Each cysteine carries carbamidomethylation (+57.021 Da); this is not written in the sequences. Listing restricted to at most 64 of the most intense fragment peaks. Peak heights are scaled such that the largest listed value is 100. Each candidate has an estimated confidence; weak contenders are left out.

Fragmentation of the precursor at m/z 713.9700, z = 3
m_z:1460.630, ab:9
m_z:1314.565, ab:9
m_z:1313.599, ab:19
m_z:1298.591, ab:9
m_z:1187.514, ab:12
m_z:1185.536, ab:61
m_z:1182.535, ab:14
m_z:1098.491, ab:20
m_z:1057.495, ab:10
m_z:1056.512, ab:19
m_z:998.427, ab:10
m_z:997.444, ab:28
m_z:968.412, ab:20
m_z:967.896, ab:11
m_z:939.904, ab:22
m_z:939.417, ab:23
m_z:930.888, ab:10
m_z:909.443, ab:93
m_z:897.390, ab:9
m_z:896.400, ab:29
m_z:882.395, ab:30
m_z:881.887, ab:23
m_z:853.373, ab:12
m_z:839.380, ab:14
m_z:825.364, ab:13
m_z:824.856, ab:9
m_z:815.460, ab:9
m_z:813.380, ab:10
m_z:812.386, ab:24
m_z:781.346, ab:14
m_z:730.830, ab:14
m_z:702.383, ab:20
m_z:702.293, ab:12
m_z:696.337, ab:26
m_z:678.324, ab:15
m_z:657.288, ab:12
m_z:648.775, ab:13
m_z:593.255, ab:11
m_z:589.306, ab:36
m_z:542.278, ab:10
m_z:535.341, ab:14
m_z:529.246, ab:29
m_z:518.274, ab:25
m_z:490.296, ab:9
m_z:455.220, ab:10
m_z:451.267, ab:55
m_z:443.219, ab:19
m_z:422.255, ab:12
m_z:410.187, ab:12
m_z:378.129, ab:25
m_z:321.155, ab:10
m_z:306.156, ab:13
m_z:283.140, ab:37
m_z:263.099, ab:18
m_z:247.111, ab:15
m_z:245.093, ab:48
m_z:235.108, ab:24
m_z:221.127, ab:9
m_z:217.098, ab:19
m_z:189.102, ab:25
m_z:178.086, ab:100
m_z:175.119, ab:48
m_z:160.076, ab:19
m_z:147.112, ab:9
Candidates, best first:
#1 (+42.01)-YGDGGSTFQSTTGHCVHMR [secure]
Modifications: acetylation on the N-terminus | Chemical formula: C88H130N28O31S2 | Mass error: -0.8 ppm | Explained intensity: 49% | Bonds covered: 16 of 18 | Protein match: Heterogeneous nuclear ribonucleoprotein H (HNRNPH1, P31943) | Protein's organism: Homo sapiens
Fragment annotation: 175.119 [y1], 178.086 [a1], 235.108 [a2], 245.093 [b2-H2O], 263.099 [b2], 306.156 [y2], 378.129 [b3], 443.219 [y3], 542.278 [y4], 593.255 [y10^2+], 648.775 [y11-NH3^2+], 657.288 [y11^2+], 730.830 [y12^2+], 781.346 [y13^2+], 824.856 [y14^2+], 825.364 [y14^2+ M+1], 839.380 [y6], 853.373 [y15^2+], 881.887 [y16^2+], 882.395 [y16^2+ M+1], 896.400 [y7], 930.888 [y17-NH3^2+], 939.417 [y17^2+], 997.444 [y8], 1098.491 [y9], 1185.536 [y10], 1313.599 [y11], 1460.630 [y12]

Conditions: The sample under study is from Homo sapiens. The proteins underwent trypsin digestion. Fragmentation: HCD.